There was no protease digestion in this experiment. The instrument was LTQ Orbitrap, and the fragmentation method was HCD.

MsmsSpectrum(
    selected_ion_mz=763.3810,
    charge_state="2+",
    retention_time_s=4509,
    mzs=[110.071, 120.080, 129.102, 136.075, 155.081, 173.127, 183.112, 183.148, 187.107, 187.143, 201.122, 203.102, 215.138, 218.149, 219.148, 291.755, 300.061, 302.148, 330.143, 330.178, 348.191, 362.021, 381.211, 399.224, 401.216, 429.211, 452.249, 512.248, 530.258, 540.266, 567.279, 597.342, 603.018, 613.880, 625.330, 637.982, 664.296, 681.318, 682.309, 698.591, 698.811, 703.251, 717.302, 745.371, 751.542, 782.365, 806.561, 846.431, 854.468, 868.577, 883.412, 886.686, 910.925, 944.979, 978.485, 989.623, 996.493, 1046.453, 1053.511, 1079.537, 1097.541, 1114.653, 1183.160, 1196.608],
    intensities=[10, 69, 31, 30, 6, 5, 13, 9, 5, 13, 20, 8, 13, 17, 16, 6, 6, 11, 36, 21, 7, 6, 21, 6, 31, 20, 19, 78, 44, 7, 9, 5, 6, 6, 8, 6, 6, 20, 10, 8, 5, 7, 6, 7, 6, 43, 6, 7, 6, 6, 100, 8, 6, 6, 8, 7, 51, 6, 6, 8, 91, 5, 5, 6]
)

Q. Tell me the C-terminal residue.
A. That is lysine (K).

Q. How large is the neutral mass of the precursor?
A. The m/z less the proton mass (1.00728), all multiplied by 2, is 1524.747 Da.

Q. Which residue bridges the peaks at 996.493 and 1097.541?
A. The step is 101.048; threonine (T) has residue mass 101.048 and matches it.

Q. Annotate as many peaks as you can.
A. 218.149: y2, 381.211: y3, 452.249: y4, 567.279: y5, 681.318: y6, 782.365: y7, 883.412: y8, 996.493: y9, 1097.541: y10, 1196.608: y11, 330.143: b3, 429.211: b4, 530.258: b5, 129.102: y1-H2O, 201.122: y2-NH3, 664.296: y6-NH3, 978.485: y9-H2O, 1079.537: y10-H2O, 540.266: y10-H2O 2+, 512.248: b5-H2O, 625.330: b6-H2O, 155.081: a2, 302.148: a3, 401.216: a4, 187.143: internal TL-CO, 203.102: internal TT, 215.138: internal TL, 330.178: internal FVT-H2O, 348.191: internal FVT, 120.080: Imm-F, 136.075: Imm-Y

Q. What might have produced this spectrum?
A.
- (-17.03)-QAFVTLTTNDAYAK	99%

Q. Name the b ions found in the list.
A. b3, b4 and b5.

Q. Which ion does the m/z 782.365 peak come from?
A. m/z 782.365: y7, the last 7 residues (TNDAYAK), charge 1+.

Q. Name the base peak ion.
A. The m/z 883.412 peak is y8, meaning the last 8 residues (TTNDAYAK), charge 1+.

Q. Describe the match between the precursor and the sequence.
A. The theoretical value, m/z 763.3803, yields a relative error of +0.9 ppm.